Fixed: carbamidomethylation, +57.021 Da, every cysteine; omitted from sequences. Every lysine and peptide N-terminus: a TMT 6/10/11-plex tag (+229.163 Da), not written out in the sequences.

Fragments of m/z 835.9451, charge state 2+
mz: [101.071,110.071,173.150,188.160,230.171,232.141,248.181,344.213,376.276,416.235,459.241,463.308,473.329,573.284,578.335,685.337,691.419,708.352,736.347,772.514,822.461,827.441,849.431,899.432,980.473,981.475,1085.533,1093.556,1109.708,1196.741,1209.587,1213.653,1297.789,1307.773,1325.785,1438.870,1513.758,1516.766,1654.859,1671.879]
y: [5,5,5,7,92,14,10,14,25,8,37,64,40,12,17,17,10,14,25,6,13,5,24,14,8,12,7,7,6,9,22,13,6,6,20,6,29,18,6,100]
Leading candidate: NDGGYLMIDSK, probability 99%
Modified residues: only the fixed ones | Precursor mass error: +0.3 ppm | Protein match: Desmoglein-3 (DSG3, P32926) | Taxon: Homo sapiens | Precursor neutral mass: 1669.876 Da | Order not shown by the fragments: none
Peak assignments: 230.171 tag ion, 344.213 b(1), 376.276 y(1), 459.241 b(2), 463.308 y(2), 573.284 b(4), 578.335 y(3), 691.419 y(4), 708.352 a(5), 736.347 b(5), 822.461 y(5), 849.431 b(6), 980.473 b(7), 1093.556 b(8)

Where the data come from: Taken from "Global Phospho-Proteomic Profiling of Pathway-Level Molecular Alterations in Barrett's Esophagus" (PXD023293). The specimen is from Homo sapiens. Sample conditions: material: esophageal biopsy; multiplexed: Barrett's esophagus, paired adjacent normal and non-Barrett's control biopsies. Digestion of the proteins employed trypsin. Note that the instrument was Q Exactive HF-X. Multiply charged fragments may be listed at their singly charged m/z, since the data were charge-deconvoluted.